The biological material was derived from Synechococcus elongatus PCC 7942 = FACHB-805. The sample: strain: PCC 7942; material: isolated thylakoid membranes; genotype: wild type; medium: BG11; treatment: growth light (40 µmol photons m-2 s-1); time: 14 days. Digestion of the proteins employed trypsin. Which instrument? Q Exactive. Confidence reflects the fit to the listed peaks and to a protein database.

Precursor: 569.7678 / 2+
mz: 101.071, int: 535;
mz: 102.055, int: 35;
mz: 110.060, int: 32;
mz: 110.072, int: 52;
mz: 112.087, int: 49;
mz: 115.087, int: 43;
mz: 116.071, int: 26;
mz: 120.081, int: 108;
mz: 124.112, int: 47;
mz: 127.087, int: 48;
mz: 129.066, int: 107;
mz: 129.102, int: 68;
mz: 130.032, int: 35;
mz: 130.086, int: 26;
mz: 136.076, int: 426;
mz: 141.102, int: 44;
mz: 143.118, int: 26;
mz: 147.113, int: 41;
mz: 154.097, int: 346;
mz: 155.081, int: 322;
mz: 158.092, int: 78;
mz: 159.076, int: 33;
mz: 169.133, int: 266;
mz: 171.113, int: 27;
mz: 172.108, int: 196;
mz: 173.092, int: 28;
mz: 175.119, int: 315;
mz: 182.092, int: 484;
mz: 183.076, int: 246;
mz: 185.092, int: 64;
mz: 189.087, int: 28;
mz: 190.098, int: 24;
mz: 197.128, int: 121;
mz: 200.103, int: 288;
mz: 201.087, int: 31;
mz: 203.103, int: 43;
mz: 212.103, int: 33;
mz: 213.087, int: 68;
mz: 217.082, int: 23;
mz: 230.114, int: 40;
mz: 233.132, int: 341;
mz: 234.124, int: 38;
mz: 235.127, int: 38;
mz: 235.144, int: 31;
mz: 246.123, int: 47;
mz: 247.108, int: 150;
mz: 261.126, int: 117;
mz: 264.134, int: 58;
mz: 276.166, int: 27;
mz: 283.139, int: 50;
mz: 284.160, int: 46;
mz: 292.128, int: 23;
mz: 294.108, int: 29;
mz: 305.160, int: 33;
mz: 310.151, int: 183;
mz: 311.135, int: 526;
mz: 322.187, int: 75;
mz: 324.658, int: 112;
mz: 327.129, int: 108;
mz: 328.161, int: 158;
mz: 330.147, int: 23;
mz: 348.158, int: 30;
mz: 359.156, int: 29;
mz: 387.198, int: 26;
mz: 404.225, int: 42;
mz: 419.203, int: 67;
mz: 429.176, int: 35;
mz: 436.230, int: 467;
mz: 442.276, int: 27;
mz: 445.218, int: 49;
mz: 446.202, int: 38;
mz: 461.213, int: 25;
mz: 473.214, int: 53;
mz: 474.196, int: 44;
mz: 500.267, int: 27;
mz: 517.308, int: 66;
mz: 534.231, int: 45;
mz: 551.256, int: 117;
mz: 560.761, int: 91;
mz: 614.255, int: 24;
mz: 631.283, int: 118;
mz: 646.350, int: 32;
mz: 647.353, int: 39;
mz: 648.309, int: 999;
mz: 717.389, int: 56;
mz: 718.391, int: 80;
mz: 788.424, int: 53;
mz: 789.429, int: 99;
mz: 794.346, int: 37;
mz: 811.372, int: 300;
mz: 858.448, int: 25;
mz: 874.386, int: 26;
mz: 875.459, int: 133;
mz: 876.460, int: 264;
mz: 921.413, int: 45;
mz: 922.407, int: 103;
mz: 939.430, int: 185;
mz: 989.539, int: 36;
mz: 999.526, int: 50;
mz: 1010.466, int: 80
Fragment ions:
175.12	y1
322.19	y2
436.23	y3
551.26	y4
648.31	y5
324.66	y5 2+
811.37	y6
939.43	y7
1010.47	y8
200.10	b2
328.16	b3
158.09	y1-NH3
305.16	y2-NH3
419.20	y3-NH3
534.23	y4-NH3
631.28	y5-NH3
794.35	y6-NH3
921.41	y7-H2O
922.41	y7-NH3
461.21	y7-H2O 2+
182.09	b2-H2O
183.08	b2-NH3
310.15	b3-H2O
311.14	b3-NH3
473.21	b4-H2O
474.20	b4-NH3
101.07	a1
172.11	a2
560.76	parent-H2O 2+
185.09	int(PD-CO)
213.09	int(PD)
264.13	int(QY-CO)
292.13	int(QY)
327.13	int(PDN)
112.09	imm R-NH3
120.08	imm F
136.08	imm Y
Peptide: QAQYPDNFR, 99%
Modified residues: none
Monoisotopic mass: 1137.5203 Da
Explained intensity: 62%
Bond coverage: 8 of 8
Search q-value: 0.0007
Organism: Synechococcus elongatus
Neutral mass: 1137.521 Da
Peptide ends: one end was not made by the enzyme
Residues the ladder does not order: none